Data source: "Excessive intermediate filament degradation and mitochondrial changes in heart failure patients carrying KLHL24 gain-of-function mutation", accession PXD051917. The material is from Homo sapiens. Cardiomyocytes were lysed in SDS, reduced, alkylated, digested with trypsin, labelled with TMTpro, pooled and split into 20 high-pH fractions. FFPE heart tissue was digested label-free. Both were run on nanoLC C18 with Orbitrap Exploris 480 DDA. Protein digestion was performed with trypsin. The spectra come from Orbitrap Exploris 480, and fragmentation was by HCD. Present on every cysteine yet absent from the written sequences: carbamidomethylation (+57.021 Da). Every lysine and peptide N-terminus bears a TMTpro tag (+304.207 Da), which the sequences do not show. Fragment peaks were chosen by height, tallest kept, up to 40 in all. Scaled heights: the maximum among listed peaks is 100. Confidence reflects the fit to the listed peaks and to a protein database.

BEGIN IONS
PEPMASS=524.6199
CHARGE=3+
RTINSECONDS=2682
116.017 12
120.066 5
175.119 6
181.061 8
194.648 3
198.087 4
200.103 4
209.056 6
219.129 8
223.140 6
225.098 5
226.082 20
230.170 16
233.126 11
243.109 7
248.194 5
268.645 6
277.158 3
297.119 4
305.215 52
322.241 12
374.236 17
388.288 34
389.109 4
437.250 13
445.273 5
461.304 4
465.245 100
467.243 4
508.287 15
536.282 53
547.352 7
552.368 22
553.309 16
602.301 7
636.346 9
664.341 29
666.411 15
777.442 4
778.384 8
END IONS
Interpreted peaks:
y1 +T: 120.066
y2 +K: 552.368
y3 +N: 666.411
b1 +C: 465.245
b2 +A: 536.282
b3 +Q: 664.341
b4 +N: 778.384
y4-NH3: 777.442
a1: 437.250
a2: 508.287
a3: 636.346
internal-AQ: 200.103
internal-QN: 243.109
internal-NK: 547.352
tag ion: 305.215
First choice: CAQNQNKT (99%)
Chemical formula: C52[13C]14H112N16[15N]4O21S; Monoisotopic mass: 1570.8383 Da; Precursor error: -0.3 ppm; Share of listed intensity explained: 60%; Backbone bonds with an ion: 7 of 7; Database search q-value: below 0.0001; From protein: ATP synthase mitochondrial F1 complex assembly factor 1 (ATPAF1, Q5TC12); Location: 321-328; Species: Homo sapiens; Measured neutral mass: 1570.838 Da; Stretches of unproven order: none